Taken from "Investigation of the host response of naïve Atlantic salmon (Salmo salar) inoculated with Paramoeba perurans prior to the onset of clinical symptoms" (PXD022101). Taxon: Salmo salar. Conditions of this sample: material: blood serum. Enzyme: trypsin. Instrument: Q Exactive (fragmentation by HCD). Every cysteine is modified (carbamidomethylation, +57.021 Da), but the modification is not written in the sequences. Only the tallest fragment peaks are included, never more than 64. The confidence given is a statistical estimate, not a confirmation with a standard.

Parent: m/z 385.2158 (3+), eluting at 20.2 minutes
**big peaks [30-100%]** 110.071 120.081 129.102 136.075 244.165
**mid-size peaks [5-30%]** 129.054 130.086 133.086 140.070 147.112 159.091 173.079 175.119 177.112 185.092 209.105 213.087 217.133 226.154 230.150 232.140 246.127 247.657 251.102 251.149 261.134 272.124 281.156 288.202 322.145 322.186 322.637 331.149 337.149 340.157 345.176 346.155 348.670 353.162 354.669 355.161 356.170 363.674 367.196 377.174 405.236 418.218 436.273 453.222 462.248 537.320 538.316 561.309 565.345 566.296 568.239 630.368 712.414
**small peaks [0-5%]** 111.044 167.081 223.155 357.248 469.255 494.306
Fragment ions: imm. H at 110.07, imm. F at 120.08, y1-H2O at 129.10, y1-NH3 at 130.09, y1 at 147.11, y2-H2O at 226.15, b2 at 230.15, y2 at 244.17, y4^2 at 247.66, int. AHL at 322.19, b3 at 345.18, int. FAH at 356.17, y3 at 357.25, y7^2 at 405.24, int. PFAH at 453.22, int. FAHL at 469.26, y4 at 494.31, y5 at 565.35, y6 at 712.41
Candidates, best first:
1. TKDPFAHLPK (99%)
Mods: none; Elemental formula: C54H84N14O14; Calculated monoisotopic mass: 1152.6291 Da; Precursor error: -3.1 ppm; Measured neutral mass: 1152.626 Da; Residues whose order the peaks leave open: T1-K2